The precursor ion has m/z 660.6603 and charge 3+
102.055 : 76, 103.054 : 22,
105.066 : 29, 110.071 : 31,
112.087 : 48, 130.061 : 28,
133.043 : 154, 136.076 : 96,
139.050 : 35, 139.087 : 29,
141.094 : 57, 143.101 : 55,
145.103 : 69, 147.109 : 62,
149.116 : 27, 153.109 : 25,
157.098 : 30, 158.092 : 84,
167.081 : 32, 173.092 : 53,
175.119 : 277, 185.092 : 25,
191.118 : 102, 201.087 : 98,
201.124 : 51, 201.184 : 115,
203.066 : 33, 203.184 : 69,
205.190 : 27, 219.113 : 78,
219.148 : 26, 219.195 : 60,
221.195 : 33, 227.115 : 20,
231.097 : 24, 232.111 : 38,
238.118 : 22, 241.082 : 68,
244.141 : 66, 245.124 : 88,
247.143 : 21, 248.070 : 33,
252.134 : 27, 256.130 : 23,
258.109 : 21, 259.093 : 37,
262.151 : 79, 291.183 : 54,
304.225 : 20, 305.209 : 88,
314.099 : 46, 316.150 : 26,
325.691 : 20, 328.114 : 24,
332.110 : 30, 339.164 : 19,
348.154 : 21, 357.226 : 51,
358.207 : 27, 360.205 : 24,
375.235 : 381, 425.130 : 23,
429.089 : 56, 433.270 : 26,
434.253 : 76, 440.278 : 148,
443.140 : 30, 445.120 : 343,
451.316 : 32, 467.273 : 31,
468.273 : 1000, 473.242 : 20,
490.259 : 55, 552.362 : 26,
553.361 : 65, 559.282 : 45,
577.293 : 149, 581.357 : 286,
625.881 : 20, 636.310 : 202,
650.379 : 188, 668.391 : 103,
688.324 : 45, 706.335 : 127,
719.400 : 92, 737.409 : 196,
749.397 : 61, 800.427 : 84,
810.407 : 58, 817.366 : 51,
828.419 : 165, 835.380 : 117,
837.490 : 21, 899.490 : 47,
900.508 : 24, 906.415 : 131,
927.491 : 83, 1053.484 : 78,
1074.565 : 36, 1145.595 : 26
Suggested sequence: (+304.21)-YISC(+57.02)VFAEESDLSR, confident, 99%
Chemical formula: C79[13C]7H134N21[15N]O29S | Monoisotopic mass: 1978.9613 Da | Intensity explained: 69% | Bond coverage: 13 of 13 | Source protein: General transcription factor 3C polypeptide 1 (Gtf3c1, Q63505) | Residues the ladder does not order: none
Annotation:
175.119: y1 +R
262.151: y2 +S
375.235: y3 +L
490.259: y4 +D
577.293: y5 +S
706.335: y6 +E
835.380: y7 +E
906.415: y8 +A
1053.484: y9 +F
468.273: b1 +(+304.21)-Y
581.357: b2 +I
668.391: b3 +S
828.419: b4 +C(+57.02)
927.491: b5 +V
1074.565: b6 +F
1145.595: b7 +A
158.092: y1-NH3
244.141: y2-H2O
245.124: y2-NH3
357.226: y3-H2O
358.207: y3-NH3
559.282: y5-H2O
688.324: y6-H2O
817.366: y7-H2O
650.379: b3-H2O
810.407: b4-H2O
440.278: a1
553.361: a2
800.427: a4
899.490: a5
173.092: int(AE-CO)
191.118: int(FA-CO)
201.087: int(AE)
201.124: int(IS)
203.066: int(SD)
219.113: int(FA)
219.148: int(VF-CO)
231.097: int(EE-CO)
241.082: int(EE-H2O)
247.143: int(VF)
248.070: int(SC(+57.02))
259.093: int(EE)
314.099: int(ESD-H2O)
316.150: int(SDL)
332.110: int(ESD)
348.154: int(FAE)
102.055: imm. E
112.087: imm. R-NH3
133.043: imm. C(cam)
136.076: imm. Y
305.209: cleaved tag
900.508: a5 13C

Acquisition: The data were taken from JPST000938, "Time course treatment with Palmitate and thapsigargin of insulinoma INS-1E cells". The sample originates from Rattus rattus. The sample: material: INS-1E insulinoma cells; strain: INS-1E. The protease used was trypsin. Instrument: LTQ Orbitrap Velos; fragmentation: HCD.